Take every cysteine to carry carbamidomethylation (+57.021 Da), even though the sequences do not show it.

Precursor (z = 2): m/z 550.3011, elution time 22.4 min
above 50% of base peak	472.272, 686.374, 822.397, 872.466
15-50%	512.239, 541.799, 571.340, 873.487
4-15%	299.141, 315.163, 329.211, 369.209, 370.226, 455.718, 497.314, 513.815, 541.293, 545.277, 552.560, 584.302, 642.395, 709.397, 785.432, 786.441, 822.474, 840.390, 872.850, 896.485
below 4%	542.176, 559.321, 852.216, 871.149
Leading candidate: QVSVDVPDIK
Conf.: high, 99%
PTMs: none
Precursor error: -4.0 ppm
Intensity explained: 45%
Bonds covered: 4 of 9
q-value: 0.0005
Order taken from the database: Q1-V2, V4-D5, P7-K10
Annotation: b3 (315.163), y4 (472.272), precursor-H2O++ (541.293), y5 (571.340), y7 (785.432), b8-H2O (822.397), y8 (872.466)

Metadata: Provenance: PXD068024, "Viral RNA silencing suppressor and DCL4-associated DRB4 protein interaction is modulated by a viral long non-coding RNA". Biological source: Nicotiana benthamiana. Conditions of this sample: material: leaf; treatment: TurboID-EYFP-p14 (bait); extract: streptavidin enrichment of biotinylated proteins; dose: 200 µM biotin; time: 40 h post-infiltration plus 6 h biotin; method: timsTOF Pro 2, DDA. Protease: trypsin.